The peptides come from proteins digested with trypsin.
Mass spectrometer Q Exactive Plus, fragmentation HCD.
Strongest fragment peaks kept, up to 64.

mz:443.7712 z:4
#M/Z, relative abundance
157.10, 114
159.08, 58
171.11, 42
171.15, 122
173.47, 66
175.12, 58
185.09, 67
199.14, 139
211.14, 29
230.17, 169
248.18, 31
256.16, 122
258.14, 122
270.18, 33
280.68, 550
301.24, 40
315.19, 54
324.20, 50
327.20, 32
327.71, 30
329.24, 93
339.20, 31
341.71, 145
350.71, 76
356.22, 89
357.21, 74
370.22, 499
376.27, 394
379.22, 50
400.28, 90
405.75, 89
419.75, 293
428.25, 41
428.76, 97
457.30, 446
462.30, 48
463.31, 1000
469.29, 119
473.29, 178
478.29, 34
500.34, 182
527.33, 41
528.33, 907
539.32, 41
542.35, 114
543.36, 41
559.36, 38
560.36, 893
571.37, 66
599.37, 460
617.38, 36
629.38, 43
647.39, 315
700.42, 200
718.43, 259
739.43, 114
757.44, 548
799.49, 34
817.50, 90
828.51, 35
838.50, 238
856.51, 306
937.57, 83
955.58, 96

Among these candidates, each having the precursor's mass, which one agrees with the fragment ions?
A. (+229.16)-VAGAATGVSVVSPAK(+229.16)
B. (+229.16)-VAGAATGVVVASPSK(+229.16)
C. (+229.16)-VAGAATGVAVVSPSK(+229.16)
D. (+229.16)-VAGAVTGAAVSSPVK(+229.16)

Candidate B: (+229.16)-VAGAATGVVVASPSK(+229.16). Compare the matched b and y ions: 9 for A, 17 for B, 14 for C and 6 for D.

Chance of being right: 0.99
Annotation:
| m/z | ion |
|---|---|
| 463.31 | y2 |
| 528.33 | b4 |
| 560.36 | y3 |
| 280.68 | y3^2 |
| 757.44 | b7 |
| 599.37 | b5 |
| 457.30 | b3 |
| 376.27 | y1 |
| 647.39 | y4 |
| 856.51 | b8 |
| 718.43 | y5 |
| 838.50 | b8-H2O |
| 700.42 | b6 |
| 500.34 | a4 |
| 230.17 | tag ion |
| 199.14 | int(VV) |
| 171.15 | int(VV-CO) |
| 256.16 | int(GVV) |
| 258.14 | int(TGV) |
| 739.43 | b7-H2O |
| 157.10 | int(GV) |
| 542.35 | y3-H2O |
| 955.58 | b9 |
| 329.24 | b1 |
| 400.28 | b2 |
| 817.50 | y6 |
| 937.57 | b9-H2O |
| 350.71 | y5-H2O^2 |
| 357.21 | int(TGVV) |
| 185.09 | int(SP) |
| 571.37 | a5 |
| 159.08 | int(TG) |
| 315.19 | y4-H2O^2 |
| 324.20 | y4^2 |
| 629.38 | y4-H2O |
| 171.11 | int(VA) |
| 301.24 | a1 |
| 828.51 | a8 |
| 799.49 | y6-H2O |
| 270.18 | int(VVA) |